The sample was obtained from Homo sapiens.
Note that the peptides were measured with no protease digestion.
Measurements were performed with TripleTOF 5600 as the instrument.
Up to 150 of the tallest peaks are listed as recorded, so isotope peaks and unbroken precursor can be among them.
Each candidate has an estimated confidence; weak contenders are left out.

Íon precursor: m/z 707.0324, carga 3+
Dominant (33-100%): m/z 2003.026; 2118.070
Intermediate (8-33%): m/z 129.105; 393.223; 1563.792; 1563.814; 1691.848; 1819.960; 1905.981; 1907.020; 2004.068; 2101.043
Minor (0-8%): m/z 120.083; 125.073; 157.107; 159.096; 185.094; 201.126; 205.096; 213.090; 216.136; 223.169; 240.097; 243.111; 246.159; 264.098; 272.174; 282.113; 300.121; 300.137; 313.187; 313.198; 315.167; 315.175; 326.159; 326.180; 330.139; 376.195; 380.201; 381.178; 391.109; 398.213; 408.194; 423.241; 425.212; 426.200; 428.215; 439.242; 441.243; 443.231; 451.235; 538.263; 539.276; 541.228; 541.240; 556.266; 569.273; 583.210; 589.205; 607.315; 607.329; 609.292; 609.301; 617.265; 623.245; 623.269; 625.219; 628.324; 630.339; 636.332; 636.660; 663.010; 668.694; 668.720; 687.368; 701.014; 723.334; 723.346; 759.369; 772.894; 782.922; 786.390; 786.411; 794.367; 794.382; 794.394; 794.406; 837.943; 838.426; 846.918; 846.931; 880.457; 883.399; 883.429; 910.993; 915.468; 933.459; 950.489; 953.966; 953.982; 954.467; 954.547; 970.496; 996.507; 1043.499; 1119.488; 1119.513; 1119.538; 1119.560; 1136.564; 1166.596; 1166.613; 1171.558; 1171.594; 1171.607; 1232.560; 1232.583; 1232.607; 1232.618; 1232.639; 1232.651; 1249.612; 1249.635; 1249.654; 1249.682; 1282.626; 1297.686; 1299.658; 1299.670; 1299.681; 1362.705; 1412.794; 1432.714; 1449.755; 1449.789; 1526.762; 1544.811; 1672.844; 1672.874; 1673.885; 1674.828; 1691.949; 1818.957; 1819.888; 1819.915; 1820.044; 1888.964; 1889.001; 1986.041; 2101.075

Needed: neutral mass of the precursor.
2118.075 Da. Working: subtract the proton mass 1.00728 from the m/z, then multiply by 3.

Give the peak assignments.
y3 = 393.223; y5 = 609.301; y6 = 723.346; y7 = 794.382; y8 = 950.489; y9 = 1136.564; y10 = 1249.635; y11 = 1362.705; y12 = 1449.755; y13 = 1563.792; y14 = 1691.848; y15 = 1819.960; y15+++ = 607.329; y16 = 1907.020; y16++ = 953.982; y16+++ = 636.332; y17 = 2004.068; b2 = 213.090; b3 = 300.121; b4 = 428.215; b5 = 556.266; y3-NH3 = 376.195; y8-NH3 = 933.459; y9-NH3 = 1119.538; y10-NH3 = 1232.618; y12-NH3 = 1432.714; y14-NH3 = 1674.828; y16-H2O = 1888.964; y17-H2O = 1986.041; b3-H2O = 282.113; b5-H2O = 538.263; a2 = 185.094; precursor-H2O+++ = 701.014; internal PSK = 313.187; internal NSL = 315.167; internal QNS = 330.139; Imm-F = 120.083

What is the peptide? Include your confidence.
DPSKQNSLLWRANTDRAF (99%)